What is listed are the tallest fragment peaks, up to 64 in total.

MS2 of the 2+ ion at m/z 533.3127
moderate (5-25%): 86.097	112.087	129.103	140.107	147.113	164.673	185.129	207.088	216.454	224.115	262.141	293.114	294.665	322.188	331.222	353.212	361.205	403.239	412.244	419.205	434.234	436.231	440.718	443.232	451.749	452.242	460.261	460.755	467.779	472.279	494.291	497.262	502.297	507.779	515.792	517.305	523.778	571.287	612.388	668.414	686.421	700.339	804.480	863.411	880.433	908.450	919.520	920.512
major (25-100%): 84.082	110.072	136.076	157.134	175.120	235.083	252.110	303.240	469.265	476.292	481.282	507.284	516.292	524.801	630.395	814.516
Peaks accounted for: 84.082 Imm-K-NH3; 86.097 Imm-L/I; 110.072 Imm-H; 112.087 Imm-R-NH3; 129.103 y1-H2O; 147.113 y1; 224.115 a2; 235.083 b2-NH3; 252.110 b2; 262.141 y2; 322.188 internal-HK[+56.0262]; 353.212 b5++; 361.205 y3; 419.205 b3-NH3; 436.231 b3; 451.749 b7-NH3++; 460.261 b7++; 467.779 y7-NH3++; 476.292 y7++; 524.801 prec-NH3++; 612.388 y5-H2O; 630.395 y5; 804.480 b6; 814.516 y6; 919.520 b7
Likeliest peptide: NHK[+56.0262]LRVDK, probability 90%
Modified residues: propionylation on K3 | Chemical formula: C46H80N16O13 | Calculated mass: 1064.6091 Da | Precursor error: +1.7 ppm | Matched intensity: 52% | Backbone bonds with an ion: 6 of 7 | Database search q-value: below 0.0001 | Taxon: Homo sapiens

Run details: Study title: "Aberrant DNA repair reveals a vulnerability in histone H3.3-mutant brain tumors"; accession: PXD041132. Species sampled: Homo sapiens. Experimental condition: strain: U2OS; material: cells (histone gel bands from total extract). The proteins underwent trypsin digestion. Instrument = Q Exactive HF; fragmentation = HCD.